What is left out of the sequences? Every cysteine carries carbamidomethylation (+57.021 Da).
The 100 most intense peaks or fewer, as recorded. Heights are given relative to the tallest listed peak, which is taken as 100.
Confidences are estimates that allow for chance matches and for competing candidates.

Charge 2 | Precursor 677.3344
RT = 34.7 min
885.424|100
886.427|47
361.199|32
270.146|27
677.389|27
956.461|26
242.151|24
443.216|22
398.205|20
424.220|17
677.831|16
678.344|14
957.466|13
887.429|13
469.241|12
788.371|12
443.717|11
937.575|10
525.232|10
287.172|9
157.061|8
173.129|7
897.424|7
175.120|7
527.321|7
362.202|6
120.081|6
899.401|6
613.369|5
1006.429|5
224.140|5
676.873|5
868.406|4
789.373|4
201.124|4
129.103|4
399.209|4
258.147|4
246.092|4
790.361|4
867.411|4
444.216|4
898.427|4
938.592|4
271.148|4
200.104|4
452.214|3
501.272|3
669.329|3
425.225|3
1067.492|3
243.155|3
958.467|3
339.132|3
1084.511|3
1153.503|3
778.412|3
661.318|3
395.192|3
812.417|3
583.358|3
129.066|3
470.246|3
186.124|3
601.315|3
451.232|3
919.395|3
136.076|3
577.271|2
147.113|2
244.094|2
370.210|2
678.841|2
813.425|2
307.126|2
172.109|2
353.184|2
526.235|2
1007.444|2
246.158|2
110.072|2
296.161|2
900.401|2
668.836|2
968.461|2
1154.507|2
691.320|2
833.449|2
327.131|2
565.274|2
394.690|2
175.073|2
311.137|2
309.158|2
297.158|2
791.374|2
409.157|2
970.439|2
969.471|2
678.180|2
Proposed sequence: [Acetyl]-VQQAPPNTDWR
Est. probability: 99%
PTMs: acetylation on the N-terminus
Elemental formula: C59H88N18O19
Monoisotopic mass: 1352.6473 Da
Matched intensity: 62%
Neutral mass: 1352.654 Da
Peak labels: {"172.109": "int. QA-CO", "175.120": "y1", "200.104": "int. QA", "242.151": "a2", "243.155": "a2 M+1", "270.146": "b2", "271.148": "b2 M+1", "297.158": "int. QAP", "309.158": "int. PPN", "361.199": "y2", "362.202": "y2 M+1", "370.210": "a3", "394.690": "y6^2+", "398.205": "b3", "399.209": "b3 M+1", "443.216": "y7^2+", "443.717": "y7^2+ M+1", "444.216": "y7^2+ M+2", "451.232": "b4-H2O", "452.214": "b4-NH3", "469.241": "b4", "470.246": "b4 M+1", "525.232": "int. PPNTD", "526.235": "int. PPNTD M+1", "577.271": "y4", "691.320": "y5", "788.371": "y6", "789.373": "y6 M+1", "867.411": "y7-H2O", "868.406": "y7-NH3", "885.424": "y7", "886.427": "y7 M+1", "887.429": "y7 M+2", "956.461": "y8", "957.466": "y8 M+1", "958.467": "y8 M+2", "1067.492": "y9-NH3", "1084.511": "y9"}

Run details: Sample from Homo sapiens. Protein digestion was performed with trypsin. Peptide fragmentation: HCD.